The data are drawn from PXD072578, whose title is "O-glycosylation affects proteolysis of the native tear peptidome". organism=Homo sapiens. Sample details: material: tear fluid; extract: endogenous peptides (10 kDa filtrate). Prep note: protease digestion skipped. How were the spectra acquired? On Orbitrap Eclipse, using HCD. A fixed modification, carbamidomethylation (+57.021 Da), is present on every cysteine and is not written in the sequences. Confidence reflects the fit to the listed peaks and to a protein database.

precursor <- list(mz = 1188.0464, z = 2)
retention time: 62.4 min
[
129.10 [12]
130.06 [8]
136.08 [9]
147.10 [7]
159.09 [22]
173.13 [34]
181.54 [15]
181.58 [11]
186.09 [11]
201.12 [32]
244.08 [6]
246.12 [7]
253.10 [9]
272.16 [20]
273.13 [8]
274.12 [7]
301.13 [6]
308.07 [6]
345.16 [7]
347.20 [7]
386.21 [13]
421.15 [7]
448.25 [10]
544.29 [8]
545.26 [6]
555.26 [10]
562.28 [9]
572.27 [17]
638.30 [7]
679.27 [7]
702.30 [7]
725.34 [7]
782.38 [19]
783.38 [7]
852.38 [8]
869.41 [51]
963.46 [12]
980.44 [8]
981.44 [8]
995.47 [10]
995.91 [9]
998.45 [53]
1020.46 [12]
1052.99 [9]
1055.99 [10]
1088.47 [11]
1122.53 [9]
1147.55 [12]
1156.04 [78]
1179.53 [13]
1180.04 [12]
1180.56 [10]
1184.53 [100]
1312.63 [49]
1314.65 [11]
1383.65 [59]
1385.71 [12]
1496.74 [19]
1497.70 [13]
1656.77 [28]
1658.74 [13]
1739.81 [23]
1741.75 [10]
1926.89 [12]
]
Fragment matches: y10 at 1184.53 | y12 at 1383.65 | y9 at 998.45 | y8 at 869.41 | y11 at 1312.63 | a2 at 173.13 | b2 at 201.12 | y14 at 1656.77 | y15-CH4SO at 1739.81 | Imm-W at 159.09 | b3 at 272.16 | y7 at 782.38 | y13 at 1496.74 | b5 at 572.27 | precursor-NH3(2+) at 1179.53 | b4 at 386.21 | internal-AN at 186.09 | b5-NH3 at 555.26 | y4 at 448.25 | y16(2+) at 995.47 | y5 at 562.28 | Imm-Y at 136.08 | internal-NW-CO at 273.13 | y9-NH3 at 981.44 | y8-NH3 at 852.38 | y9-H2O at 980.44 | y5-H2O at 544.29 | internal-M(ox)CL at 421.15 | b6-NH3 at 702.30 | internal-CLA at 345.16 | internal-NW at 301.13 | y5-NH3 at 545.26 | internal-M(ox)C at 308.07
Candidates, best first:
#1 SLANWM(ox)CLAKWESGYNTRAT | confident, 99%
Elemental formula: C103H155N29O32S2 | Intensity explained: 65% | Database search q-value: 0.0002 | From protein: Lysozyme C (LYZ, P61626) | Organism: Homo sapiens